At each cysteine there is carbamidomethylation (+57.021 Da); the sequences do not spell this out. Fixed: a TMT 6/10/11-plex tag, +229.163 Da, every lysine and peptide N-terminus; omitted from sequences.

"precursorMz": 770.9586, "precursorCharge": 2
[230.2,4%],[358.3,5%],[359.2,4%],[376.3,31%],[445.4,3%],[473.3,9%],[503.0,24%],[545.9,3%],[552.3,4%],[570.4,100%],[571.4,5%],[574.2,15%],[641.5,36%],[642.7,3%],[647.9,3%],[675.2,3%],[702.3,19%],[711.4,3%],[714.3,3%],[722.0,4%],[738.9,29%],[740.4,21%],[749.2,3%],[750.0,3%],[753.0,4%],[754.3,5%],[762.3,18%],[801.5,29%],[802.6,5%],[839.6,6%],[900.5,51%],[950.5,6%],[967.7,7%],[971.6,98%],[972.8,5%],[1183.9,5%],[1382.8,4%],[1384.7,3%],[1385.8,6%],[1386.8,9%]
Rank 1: QSEQVVAPPK, 0.99
Modified residues: only the fixed ones; Calculated mass: 1539.9026 Da; Precursor mass error: +0.0 ppm; Intensity explained: 77%; Backbone bonds with an ion: 8 of 9; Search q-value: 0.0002; Precursor neutral mass: 1539.903 Da
Annotated peaks:
376.3 → y1
445.4 → b2
473.3 → y2
552.3 → y3-H2O
570.4 → y3
571.4 → y3+i
574.2 → b3
641.5 → y4
702.3 → b4
740.4 → y5
762.3 → precursor-H2O(2+)
801.5 → b5
802.6 → b5+i
839.6 → y6
900.5 → b6
967.7 → y7
971.6 → b7
972.8 → b7+i

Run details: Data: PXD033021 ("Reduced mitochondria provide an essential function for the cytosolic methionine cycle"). This one is from Paratrimastix pyriformis. The sample: material: cells; tmt channels: differential centrifugation subcellular fractions (LOPIT). The digestion used trypsin. Fragmentation: CID; instrument: Orbitrap Fusion. Low-resolution MS/MS; allow 0.5 m/z on fragment masses.